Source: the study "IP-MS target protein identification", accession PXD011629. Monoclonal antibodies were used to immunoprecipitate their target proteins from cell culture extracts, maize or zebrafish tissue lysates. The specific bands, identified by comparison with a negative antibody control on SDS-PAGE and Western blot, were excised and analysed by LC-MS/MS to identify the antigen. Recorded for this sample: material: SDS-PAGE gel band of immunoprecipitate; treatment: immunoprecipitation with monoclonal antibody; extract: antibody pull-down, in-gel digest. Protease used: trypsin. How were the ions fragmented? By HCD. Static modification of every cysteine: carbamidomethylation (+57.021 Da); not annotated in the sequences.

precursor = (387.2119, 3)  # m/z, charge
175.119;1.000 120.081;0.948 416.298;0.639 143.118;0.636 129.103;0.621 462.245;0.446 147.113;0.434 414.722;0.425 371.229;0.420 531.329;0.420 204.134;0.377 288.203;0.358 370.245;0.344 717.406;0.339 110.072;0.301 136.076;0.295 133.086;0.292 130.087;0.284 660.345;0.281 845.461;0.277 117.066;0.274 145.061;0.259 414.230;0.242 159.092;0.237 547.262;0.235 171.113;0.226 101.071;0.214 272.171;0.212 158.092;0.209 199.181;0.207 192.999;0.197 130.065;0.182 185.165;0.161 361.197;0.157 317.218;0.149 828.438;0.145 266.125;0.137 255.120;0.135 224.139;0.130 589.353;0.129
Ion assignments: y1 +K 147.11; y3 +LR 416.30; y4 +D 531.33; y5 +W 717.41; y6 +Q 845.46; b2 +GS 145.06; y1-H2O 129.10; y1-NH3 130.09; y6-NH3 828.44; y6-H2O^2 414.23; y6-NH3^2 414.72; a2 117.07; Imm-Q 101.07; Imm-W 159.09
Best match: GSGIQWDLRK - secure
Chemical formula: C51H82N16O15; Calculated mass: 1158.6146 Da; Intensity explained: 37%; Bonds covered: 6 of 9; Protein match: NADH dehydrogenase [ubiquinone] iron-sulfur protein 2, mitochondrial (NDUFS2, O75306); Protein positions: 295-304; Species: Homo sapiens; Order taken from the database: G1-S2, G3-I4, L8-R9